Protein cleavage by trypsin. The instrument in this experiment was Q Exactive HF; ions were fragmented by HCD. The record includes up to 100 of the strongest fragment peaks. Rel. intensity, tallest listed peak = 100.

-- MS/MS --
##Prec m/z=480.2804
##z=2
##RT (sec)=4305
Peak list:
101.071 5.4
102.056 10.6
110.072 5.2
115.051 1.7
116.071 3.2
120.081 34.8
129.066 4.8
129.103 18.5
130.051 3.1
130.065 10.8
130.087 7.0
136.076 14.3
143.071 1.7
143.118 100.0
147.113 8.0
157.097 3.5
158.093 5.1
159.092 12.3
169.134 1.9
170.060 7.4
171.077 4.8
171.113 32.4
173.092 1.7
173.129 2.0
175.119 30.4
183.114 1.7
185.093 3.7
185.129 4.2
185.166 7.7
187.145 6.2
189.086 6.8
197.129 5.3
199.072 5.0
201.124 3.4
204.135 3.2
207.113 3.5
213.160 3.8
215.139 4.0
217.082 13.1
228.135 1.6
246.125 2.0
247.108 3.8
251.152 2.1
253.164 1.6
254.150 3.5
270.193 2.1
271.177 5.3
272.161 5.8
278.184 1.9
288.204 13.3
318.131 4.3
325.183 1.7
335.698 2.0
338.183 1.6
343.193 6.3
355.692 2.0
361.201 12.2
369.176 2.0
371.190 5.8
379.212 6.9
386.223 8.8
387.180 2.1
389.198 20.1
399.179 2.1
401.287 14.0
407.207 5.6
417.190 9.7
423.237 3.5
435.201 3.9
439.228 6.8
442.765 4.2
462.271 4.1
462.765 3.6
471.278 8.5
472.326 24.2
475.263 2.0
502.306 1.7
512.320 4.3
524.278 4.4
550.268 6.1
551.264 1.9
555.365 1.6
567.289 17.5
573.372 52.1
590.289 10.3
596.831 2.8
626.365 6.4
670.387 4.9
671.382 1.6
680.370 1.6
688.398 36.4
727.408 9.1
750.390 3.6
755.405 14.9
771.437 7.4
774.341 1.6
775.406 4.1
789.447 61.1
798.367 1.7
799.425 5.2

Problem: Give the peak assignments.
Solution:
175.119  y_1 +R
288.204  y_2 +I
401.287  y_3 +I
472.326  y_4 +A
573.372  y_5 +T
688.398  y_6 +D
789.447  y_7 +T
171.113  b_2 +GL
272.161  b_3 +T
158.093  y_1-NH3
270.193  y_2-H2O
271.177  y_2-NH3
555.365  y_5-H2O
278.184  y_5-H2O^2
670.387  y_6-H2O
335.698  y_6-H2O^2
771.437  y_7-H2O
386.223  y_7-H2O^2
442.765  y_8-H2O^2
254.150  b_3-H2O
369.176  b_4-H2O
143.118  a_2
471.278  prec-H2O^2
173.092  internal TA
185.129  internal AI
187.145  internal LT-CO
189.086  internal TD-CO
197.129  internal LT-H2O
199.072  internal TD-H2O
215.139  internal LT
217.082  internal TD
318.131  internal TDT

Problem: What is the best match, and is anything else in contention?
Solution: GLTDTAIIR [very strong]

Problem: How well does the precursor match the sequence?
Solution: The error is +1.6 ppm relative to the theoretical m/z of 480.2796.

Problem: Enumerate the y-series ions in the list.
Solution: y1, y2, y3, y4, y5, y6 and y7.

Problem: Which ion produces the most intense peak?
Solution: m/z: 143.118 | Ion: a_2 | Description: the first 2 residues (GL), charge 1+, minus CO